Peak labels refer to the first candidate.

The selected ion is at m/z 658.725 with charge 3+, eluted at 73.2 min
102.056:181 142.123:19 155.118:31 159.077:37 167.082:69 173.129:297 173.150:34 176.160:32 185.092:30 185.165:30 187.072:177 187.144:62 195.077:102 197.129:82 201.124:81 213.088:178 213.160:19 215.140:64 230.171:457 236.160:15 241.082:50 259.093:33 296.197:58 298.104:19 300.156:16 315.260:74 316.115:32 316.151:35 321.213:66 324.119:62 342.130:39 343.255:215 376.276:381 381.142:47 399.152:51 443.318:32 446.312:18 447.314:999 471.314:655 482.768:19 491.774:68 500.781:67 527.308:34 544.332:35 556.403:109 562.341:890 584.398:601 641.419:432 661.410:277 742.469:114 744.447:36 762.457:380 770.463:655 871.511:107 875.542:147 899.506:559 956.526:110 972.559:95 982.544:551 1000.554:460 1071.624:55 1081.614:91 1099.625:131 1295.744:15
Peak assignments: imm(E) at 102.056, GE-CO internal at 159.077, TV-CO internal at 173.129, VI-CO internal at 185.165, GE internal at 187.072, IT-CO internal at 187.144, IT-H2O internal at 197.129, TV internal at 201.124, VI internal at 213.160, IT internal at 215.140, whole tag at 230.171, EE-H2O internal at 241.082, EE internal at 259.093, GEE-H2O internal at 298.104, IGE internal at 300.156, a1 at 315.260, GEE internal at 316.115, TVD internal at 316.151, b1 at 343.255, y1 at 376.276, a2 at 443.318, y2 at 447.314, b2 at 471.314, y3-H2O at 544.332, a3 at 556.403, y3 at 562.341, b3 at 584.398, b4 at 641.419, y4 at 661.410, a5 at 742.469, y5-H2O at 744.447, y5 at 762.457, b5 at 770.463, a6 at 871.511, y6 at 875.542, b6 at 899.506, a7 at 972.559, b7-H2O at 982.544, b7 at 1000.554, a8 at 1071.624, b8-H2O at 1081.614, b8 at 1099.625, b10-H2O at 1295.744
Peptide candidates:
1. [+229.1629]-IQIGEETVITVDAK[+229.1629] (0.99)
PTMs: a TMT 6/10/11-plex tag on the N-terminus and a TMT 6/10/11-plex tag on K14
Share of listed intensity explained: 89%
Backbone bonds with an ion: 13 of 13
Species: Mus musculus
Observed mass: 1973.153 Da

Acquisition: The biological source of the sample is Mus musculus. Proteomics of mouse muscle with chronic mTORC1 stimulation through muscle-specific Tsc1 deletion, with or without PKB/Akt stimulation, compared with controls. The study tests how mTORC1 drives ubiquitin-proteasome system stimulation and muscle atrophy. Sample conditions: material: skeletal muscle. Digest: trypsin. The instrument was Q Exactive HF.